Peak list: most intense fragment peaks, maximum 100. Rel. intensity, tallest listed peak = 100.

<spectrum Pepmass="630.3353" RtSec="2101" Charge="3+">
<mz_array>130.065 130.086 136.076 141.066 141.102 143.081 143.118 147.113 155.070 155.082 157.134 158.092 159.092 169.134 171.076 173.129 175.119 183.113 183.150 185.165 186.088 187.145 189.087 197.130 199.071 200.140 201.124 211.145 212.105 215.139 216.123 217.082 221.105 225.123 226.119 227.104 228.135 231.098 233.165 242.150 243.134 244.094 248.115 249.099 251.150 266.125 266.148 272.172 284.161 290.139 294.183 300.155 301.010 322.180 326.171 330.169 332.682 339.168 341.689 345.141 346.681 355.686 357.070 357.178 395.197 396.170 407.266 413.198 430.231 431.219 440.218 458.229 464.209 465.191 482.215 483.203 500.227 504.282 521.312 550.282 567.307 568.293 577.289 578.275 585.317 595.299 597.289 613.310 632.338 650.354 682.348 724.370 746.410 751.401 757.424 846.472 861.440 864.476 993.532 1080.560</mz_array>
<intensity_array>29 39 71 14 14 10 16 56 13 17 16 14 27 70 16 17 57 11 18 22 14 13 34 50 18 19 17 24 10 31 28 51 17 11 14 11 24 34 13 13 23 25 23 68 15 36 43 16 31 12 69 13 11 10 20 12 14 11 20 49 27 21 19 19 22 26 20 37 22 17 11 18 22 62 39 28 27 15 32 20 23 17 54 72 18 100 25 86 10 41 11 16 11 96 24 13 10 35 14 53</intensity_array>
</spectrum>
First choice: QHFSIPVSELTENLFK 99%
Modifications: none | Monoisotopic mass: 1887.9731 Da
Matched peaks:
b5-H2O+ 595.299
y6+ 751.401
b5+ 613.310
y2+ 294.183
b2-NH3+ 249.099
y1+ 147.113
y9+ 1080.560
internal TEN 345.141
y5+ 650.354
y1-NH3+ 130.086
b4-H2O+ 482.215
b3+ 413.198
b2+ 266.125
y7+ 864.476
y4+ 521.312
internal PVS 284.161
b4-NH3+ 483.203
b4+ 500.227
b6-H2O++ 346.681
b3-NH3+ 396.170
b2-H2O+ 248.115
b6++ 355.686
y3+ 407.266
internal ENL 357.178
a5+ 585.317
internal LTEN 458.229
internal SELT 431.219
y4-NH3+ 504.282
y8+ 993.532
y7-H2O+ 846.472
internal SEL 330.169
b8-NH3++ 440.218
internal ENL-H2O 339.168
y5-H2O+ 632.338

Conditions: The sample analysed here came from Nitrospira moscoviensis. Peptides were produced with trypsin as the protease. Data acquired on Q Exactive.